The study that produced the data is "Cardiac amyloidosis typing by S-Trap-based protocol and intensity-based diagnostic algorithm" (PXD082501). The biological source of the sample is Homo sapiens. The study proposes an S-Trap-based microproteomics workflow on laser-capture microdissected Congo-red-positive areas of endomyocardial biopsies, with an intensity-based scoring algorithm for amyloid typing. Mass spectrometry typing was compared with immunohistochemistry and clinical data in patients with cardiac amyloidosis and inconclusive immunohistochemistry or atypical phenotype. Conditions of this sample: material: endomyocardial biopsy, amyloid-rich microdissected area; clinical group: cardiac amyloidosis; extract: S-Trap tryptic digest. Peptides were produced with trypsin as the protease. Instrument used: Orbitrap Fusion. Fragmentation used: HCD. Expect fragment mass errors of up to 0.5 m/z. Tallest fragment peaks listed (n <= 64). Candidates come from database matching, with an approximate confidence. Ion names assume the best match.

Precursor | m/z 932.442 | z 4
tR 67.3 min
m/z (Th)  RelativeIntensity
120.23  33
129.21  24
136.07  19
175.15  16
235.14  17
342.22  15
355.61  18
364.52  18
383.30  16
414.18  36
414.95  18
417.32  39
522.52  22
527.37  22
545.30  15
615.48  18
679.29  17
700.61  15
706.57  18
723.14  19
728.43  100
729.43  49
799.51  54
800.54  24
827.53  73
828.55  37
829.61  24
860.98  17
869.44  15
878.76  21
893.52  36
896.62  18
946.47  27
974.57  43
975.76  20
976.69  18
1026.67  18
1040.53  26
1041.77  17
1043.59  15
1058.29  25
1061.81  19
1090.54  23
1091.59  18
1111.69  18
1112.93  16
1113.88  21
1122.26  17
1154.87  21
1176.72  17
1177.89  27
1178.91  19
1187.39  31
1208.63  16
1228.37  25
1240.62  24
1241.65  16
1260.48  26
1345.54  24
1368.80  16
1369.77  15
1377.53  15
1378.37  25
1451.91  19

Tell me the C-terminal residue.
R = arginine.

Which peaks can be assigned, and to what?
175.15  y1 +R
417.32  y3 +QN
679.29  y5 +M[Oxidation]D
893.52  y7 +TI
1040.53  y8 +F
1111.69  y9 +A
1240.62  y10 +E
1368.80  y11 +K
1058.29  y17++
1122.26  y18++ +Q
1260.48  y20++ +FE
1377.53  y22++ +SM[Oxidation]
342.22  b4
527.37  b6 +AN
728.43  b8 +SN
827.53  b9 +V
414.18  b9++
974.57  b10 +F
1208.63  b12 +SM[Oxidation]
896.62  b24+++
1043.59  b11-H2O
129.21  a1
799.51  a9
120.23  immonium F
729.43  b8 13C
828.55  b9 13C
975.76  b10 13C
1241.65  y10 13C
1369.77  y11 13C

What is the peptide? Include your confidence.
RAGGANSNVFSM[Oxidation]FEQTQIQEFKEAFTIM[Oxidation]DQNR (near certain)